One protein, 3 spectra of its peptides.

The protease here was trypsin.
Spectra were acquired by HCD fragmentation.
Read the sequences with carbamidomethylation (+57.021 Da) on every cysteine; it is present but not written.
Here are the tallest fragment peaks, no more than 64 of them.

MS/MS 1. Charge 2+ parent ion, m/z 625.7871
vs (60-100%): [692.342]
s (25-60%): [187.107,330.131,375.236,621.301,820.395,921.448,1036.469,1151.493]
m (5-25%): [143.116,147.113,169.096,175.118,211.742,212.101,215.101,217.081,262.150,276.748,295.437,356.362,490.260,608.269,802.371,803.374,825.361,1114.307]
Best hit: VDDTQAMDLSR
Reliability: 0.99
Marked peaks:
| m/z | ion |
|---|---|
| 175.118 | y1 |
| 187.107 | a2 |
| 215.101 | b2 |
| 217.081 | internal DT |
| 262.150 | y2 |
| 330.131 | b3 |
| 375.236 | y3 |
| 490.260 | y4 |
| 621.301 | y5 |
| 692.342 | y6 |
| 803.374 | y7-17 |
| 820.395 | y7 |
| 921.448 | y8 |
| 1036.469 | y9 |
| 1151.493 | y10 |

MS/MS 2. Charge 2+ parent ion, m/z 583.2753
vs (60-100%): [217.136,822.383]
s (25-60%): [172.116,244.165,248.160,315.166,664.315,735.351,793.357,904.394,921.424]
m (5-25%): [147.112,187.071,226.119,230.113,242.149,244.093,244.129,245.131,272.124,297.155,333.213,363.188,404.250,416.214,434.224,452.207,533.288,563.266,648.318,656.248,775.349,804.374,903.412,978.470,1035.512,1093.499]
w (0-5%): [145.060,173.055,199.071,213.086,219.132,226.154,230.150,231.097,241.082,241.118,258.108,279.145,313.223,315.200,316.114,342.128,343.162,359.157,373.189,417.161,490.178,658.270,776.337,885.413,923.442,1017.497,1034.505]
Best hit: MIQETEADTK
Reliability: 0.99
Marked peaks:
| m/z | ion |
|---|---|
| 147.112 | y1 |
| 187.071 | internal AD |
| 213.086 | internal ET-18 |
| 217.136 | a2 |
| 230.113 | internal QE-28 |
| 230.150 | y2-18 |
| 231.097 | internal ET |
| 242.149 | internal IQ |
| 245.131 | b2 |
| 248.160 | y2 |
| 258.108 | internal QE |
| 316.114 | internal EAD |
| 359.157 | internal QET |
| 363.188 | y3 |
| 373.189 | b3 |
| 416.214 | y4-18 |
| 417.161 | internal TEAD |
| 434.224 | y4 |
| 452.207 | y8-18^2 |
| 563.266 | y5 |
| 664.315 | y6 |
| 775.349 | y7-18 |
| 776.337 | y7-17 |
| 793.357 | y7 |
| 903.412 | y8-18 |
| 904.394 | y8-17 |
| 921.424 | y8 |
| 1034.505 | y9 |

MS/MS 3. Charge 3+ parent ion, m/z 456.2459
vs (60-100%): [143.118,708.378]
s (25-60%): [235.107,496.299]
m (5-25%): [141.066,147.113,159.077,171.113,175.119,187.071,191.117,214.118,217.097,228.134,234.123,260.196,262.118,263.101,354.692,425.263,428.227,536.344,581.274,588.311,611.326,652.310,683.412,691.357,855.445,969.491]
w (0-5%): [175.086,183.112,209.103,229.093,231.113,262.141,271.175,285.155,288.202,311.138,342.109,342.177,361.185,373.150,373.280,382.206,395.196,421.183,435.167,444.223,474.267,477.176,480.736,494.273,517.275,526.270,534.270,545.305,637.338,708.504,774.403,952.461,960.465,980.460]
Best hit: GIGAVNFPDAHIR
Reliability: 0.99
Marked peaks:
| m/z | ion |
|---|---|
| 143.118 | a2 |
| 159.077 | internal DA-28 |
| 171.113 | b2 |
| 175.119 | y1 |
| 187.071 | internal DA |
| 209.103 | internal AH |
| 214.118 | internal VN |
| 228.134 | b3 |
| 234.123 | internal NF-28 |
| 262.118 | internal NF |
| 271.175 | y2-17 |
| 285.155 | internal AVN |
| 288.202 | y2 |
| 342.177 | internal GAVN |
| 354.692 | y6^2 |
| 361.185 | internal VNF |
| 421.183 | internal PDAH |
| 425.263 | y3 |
| 428.227 | y7^2 |
| 494.273 | b6-18 |
| 496.299 | y4 |
| 526.270 | y9-17^2 |
| 534.270 | internal PDAHI |
| 611.326 | y5 |
| 691.357 | y6-17 |
| 708.378 | y6 |
| 855.445 | y7 |
| 952.461 | y8-17 |
| 969.491 | y8 |

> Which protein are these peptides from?
Ribonuclease Y 2 (rny2, Q6ML54, Bdellovibrio bacteriovorus).

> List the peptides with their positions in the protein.
MIQETEADTK (176-185), GIGAVNFPDAHIR (212-224), VDDTQAMDLSR (482-492).

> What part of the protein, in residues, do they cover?
Residue count: 34 covered of 527 total (6%).